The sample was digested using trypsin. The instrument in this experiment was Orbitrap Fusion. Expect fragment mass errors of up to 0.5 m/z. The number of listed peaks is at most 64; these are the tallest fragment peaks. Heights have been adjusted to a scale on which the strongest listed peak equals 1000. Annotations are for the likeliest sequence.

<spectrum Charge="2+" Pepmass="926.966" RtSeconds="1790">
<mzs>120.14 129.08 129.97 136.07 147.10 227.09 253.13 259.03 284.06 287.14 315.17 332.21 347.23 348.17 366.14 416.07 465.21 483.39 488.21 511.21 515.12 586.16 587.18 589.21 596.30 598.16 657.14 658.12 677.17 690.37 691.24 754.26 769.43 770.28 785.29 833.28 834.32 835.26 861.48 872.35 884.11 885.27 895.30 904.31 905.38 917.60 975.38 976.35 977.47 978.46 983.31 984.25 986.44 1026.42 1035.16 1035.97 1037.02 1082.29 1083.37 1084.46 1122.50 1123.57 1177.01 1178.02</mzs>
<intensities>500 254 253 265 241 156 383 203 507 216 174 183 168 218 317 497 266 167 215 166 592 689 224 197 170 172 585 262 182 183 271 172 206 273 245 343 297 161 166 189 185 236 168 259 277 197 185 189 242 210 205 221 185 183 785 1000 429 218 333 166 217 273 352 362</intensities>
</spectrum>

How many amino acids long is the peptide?
It has 17 residues.

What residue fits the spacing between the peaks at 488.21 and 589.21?
Taking the difference yields 101.00, in agreement with threonine (T), residue mass 101.05.

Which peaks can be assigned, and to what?
ion	m/z
y1	147.10
y3	332.21
y5	488.21
y6	589.21
y9	986.44
y11^2	586.16
b2	253.13
b3	366.14
b4	465.21
b5	596.30
b7	754.26
y1-H2O	129.08
y3-NH3	315.17
b3-H2O	348.17
immonium F	120.14
immonium Y	136.07

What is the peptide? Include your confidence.
HDIVMSAIYSFTGVQGK
Chance of being right: 99%
Close rivals: -